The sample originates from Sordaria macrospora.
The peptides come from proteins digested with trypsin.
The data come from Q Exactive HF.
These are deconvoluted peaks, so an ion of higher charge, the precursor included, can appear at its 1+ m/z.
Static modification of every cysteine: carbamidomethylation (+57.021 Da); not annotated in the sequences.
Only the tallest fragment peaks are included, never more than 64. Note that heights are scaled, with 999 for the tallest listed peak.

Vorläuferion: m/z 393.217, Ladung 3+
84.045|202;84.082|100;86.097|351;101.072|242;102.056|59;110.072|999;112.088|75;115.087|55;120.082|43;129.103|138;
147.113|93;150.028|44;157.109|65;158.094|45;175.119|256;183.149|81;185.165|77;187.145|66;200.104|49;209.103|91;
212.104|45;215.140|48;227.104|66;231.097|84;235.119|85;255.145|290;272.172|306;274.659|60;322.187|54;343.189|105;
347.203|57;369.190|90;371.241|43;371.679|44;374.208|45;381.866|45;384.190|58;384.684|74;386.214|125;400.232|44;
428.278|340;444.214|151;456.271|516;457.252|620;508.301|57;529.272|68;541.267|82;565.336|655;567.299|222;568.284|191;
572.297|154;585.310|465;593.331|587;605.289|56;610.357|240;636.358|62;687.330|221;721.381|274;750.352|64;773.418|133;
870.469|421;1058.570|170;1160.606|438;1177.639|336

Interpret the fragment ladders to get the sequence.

The precursor has m/z 393.217 and charge 3+, which gives a neutral mass of 1176.629 Da.

Reading from the C-terminal end, the y series starts at water plus a proton (19.018):
y1 175.119: +156.101 = R
y2 272.172: +97.053 = P
y3 386.214: +114.042 = N
y4 457.252: +71.038 = A
y5 585.310: +128.058 = Q
Delta mass, final y ion to intact peptide (MH+): 592.33 = residues not identified by this step

Take a proton (1.007) as the start and read the b series from the N-terminus:
b2 343.189: +342.182 = a gap consistent with R + W
b3 456.271: +113.082 = L/I
b4 593.331: +137.060 = H

What the steps support is <342.182>LHQANPR; they leave the rest open. Read L as L or I.

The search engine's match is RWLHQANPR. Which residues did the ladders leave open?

342.182: RW, 342.180 by calculation
Calculated mass 1176.626 Da; observed 1176.629 Da.

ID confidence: near certain, 99%
Interpreted peaks:
175.119: y1
272.172: y2
386.214: y3
457.252: y4
585.310: y5
343.189: b2
456.271: b3
593.331: b4
157.109: y1-H2O
158.094: y1-NH3
255.145: y2-NH3
369.190: y3-NH3
568.284: y5-NH3
428.278: a3
565.336: a4
1177.639: p
200.104: int QA
212.104: int NP
84.045: imm(Q-NH3)
86.097: imm(L/I)
101.072: imm(Q)
110.072: imm(H)
112.088: imm(R-NH3)